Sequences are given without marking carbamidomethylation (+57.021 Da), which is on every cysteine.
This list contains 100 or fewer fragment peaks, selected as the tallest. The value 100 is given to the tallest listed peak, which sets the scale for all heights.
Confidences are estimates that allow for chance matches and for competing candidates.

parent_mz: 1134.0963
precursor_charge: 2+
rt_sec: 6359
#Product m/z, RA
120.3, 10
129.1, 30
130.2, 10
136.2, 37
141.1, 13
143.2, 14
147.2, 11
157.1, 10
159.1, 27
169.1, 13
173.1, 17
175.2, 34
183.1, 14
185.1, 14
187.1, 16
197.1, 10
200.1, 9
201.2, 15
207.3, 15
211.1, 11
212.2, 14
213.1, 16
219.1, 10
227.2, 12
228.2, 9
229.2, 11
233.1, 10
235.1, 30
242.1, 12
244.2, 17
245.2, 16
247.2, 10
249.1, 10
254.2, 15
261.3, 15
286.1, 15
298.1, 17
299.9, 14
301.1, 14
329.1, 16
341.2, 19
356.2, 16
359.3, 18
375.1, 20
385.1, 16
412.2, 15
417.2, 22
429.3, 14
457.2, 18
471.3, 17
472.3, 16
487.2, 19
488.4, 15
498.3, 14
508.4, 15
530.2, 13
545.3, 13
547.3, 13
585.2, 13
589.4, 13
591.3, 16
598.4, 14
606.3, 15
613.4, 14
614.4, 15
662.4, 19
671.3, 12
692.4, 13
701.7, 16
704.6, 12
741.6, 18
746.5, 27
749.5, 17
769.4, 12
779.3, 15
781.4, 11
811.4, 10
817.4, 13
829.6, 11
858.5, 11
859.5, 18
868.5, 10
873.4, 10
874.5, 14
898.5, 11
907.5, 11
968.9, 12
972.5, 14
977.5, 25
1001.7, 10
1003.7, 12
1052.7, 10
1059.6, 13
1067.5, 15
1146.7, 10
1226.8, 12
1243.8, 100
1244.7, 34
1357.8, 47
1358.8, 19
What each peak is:
ion	m/z
y1 +R	175.2
y3 +AI	359.3
y4 +Q	487.2
y6 +MQ	746.5
y7 +L	859.5
y8 +L	972.5
y9 +S	1059.6
y10 +S	1146.7
y11 +P	1243.8
y12 +N	1357.8
y20^2	1052.7
b2 +YA	235.1
y1-18	157.1
y5-17	598.4
b4-18	375.1
b8-18	779.3
a8	769.4
imm(F)	120.3
y11 iso1	1244.7
y12 iso1	1358.8
Sequence: YAASLSGFLNPSSLLMQQAIR (99%)
Mods: none; Chemical formula: C101H163N27O30S; Calculated monoisotopic mass: 2266.1780 Da; Backbone bonds with an ion: 12 of 20; Organism: Mycolicibacterium smegmatis

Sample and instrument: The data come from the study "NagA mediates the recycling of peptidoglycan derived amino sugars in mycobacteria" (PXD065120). The sample originates from Mycolicibacterium smegmatis. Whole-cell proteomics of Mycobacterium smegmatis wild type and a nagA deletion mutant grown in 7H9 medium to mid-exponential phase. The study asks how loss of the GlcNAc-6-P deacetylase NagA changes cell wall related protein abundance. Conditions of this sample: material: whole cells; medium: Middlebrook 7H9; time: mid-exponential phase (OD600 0.8); genotype: wild type. Proteins were proteolysed with trypsin. Note that the instrument was Orbitrap Fusion. Fragment tolerance: 0.5 m/z.